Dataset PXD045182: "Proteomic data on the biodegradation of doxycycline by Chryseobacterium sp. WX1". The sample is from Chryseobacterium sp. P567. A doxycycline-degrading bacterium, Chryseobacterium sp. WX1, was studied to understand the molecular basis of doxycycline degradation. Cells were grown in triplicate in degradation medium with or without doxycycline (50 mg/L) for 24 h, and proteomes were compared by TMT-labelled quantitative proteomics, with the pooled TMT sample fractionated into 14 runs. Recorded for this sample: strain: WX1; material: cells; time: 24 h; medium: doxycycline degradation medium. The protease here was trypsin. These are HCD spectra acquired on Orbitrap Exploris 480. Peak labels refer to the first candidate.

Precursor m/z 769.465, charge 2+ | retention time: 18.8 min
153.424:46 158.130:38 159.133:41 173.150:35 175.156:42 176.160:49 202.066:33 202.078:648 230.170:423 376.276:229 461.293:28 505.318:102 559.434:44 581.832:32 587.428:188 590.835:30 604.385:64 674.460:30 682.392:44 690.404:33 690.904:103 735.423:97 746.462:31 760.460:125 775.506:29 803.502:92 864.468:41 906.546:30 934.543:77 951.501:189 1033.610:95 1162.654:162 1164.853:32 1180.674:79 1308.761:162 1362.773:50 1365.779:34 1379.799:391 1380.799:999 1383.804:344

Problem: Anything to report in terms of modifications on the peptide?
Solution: Yes. On the peptide: a TMT 6/10/11-plex tag on the N-terminus, a TMT 6/10/11-plex tag on K1 and a TMT 6/10/11-plex tag on K7.

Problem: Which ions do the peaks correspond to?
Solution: 230.170 = intact tag, 376.276 = y1, 505.318 = y2, 559.434 = a1, 581.832 = b6^2, 587.428 = b1, 604.385 = y3, 674.460 = b2, 735.423 = y4, 760.460 = parent-18^2, 775.506 = a3, 803.502 = b3, 864.468 = y5, 906.546 = a4, 934.543 = b4, 951.501 = y6, 1033.610 = b5, 1162.654 = b6

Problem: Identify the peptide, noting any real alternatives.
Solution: [+229.1629]-K[+229.1629]SEMVEK[+229.1629] (prob. 99%)